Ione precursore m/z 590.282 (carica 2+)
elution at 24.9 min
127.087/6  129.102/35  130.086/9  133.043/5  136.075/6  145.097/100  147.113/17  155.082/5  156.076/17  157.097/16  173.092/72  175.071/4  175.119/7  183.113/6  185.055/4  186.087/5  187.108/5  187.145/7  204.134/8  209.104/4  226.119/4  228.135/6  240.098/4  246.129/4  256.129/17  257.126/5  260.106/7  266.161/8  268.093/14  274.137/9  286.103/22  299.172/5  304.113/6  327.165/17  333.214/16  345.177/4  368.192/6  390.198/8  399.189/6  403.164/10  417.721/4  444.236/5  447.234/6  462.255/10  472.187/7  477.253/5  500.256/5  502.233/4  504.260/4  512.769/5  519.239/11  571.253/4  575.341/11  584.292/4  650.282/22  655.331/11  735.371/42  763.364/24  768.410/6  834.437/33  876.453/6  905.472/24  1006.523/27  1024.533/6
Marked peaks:
ion	m/z
y1+ +K	147.113
y2+ +G	204.134
y4+ +GE	390.198
y5+ +E	519.239
y6+ +M	650.282
y7+ +I	763.364
y8+ +L	876.453
b3+ +DST	304.113
y1-H2O+	129.102
y1-NH3+	130.086
y2-NH3+	187.108
b2-H2O+	185.055
b3-H2O+	286.103
b4-H2O+	399.189
a2+	175.071
ID: DSTLIMEGEGK (almost certain, 99%)
Mods: none | Chemical formula: C48H82N12O20S | Bond coverage: 7 of 10 | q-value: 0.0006 | Observed mass: 1178.549 Da | Order taken from the database: D1-T3, G8-E9

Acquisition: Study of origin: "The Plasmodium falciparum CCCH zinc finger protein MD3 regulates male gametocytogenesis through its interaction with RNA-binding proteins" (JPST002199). Sample conditions: organism: Plasmodium falciparum. Protease for the digest: trypsin. Fragmentation technique: HCD.